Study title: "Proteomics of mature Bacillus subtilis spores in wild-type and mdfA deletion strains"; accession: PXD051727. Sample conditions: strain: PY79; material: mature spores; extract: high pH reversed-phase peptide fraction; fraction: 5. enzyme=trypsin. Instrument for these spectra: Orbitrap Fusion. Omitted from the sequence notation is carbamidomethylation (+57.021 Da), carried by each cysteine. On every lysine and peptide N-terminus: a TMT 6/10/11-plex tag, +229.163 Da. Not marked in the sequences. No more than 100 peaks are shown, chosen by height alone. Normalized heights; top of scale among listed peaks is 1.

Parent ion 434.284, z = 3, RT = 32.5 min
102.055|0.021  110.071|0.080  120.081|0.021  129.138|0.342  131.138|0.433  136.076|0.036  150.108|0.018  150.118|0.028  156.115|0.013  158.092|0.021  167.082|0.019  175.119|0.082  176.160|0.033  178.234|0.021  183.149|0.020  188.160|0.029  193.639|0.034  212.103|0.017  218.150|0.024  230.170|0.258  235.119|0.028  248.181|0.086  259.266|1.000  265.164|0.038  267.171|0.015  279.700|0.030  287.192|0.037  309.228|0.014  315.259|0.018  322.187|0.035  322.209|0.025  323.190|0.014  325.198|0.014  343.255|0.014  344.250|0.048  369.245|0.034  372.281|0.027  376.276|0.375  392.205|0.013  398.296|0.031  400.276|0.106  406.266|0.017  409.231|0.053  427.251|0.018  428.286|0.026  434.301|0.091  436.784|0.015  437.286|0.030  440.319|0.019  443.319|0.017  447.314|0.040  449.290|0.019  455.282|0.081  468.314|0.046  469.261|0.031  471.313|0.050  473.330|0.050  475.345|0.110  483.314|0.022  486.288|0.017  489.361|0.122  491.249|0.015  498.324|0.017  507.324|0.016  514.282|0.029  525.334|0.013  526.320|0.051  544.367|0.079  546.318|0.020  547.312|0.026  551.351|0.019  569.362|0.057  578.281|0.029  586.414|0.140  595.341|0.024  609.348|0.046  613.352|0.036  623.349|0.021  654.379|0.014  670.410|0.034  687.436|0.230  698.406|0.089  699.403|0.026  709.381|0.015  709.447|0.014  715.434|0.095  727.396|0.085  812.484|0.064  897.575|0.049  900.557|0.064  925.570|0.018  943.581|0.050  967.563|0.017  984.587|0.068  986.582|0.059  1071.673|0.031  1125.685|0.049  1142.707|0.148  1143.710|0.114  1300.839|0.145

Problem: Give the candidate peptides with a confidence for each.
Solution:
- RVTEPLK [98%]

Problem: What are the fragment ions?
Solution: y1 at 376.28, y2 at 489.36, y3 at 586.41, b1 2+ at 193.64, b4 at 715.43, b5 at 812.48, b6 at 925.57, b2-NH3 at 468.31, b3-NH3 at 569.36, b4-NH3 at 698.41, a4 at 687.44, a6 at 897.58, prec at 1300.84, E immonium at 102.06, cleaved tag at 230.17, reporter at 129.14, reporter at 131.14, b4-NH3 M+1 at 699.40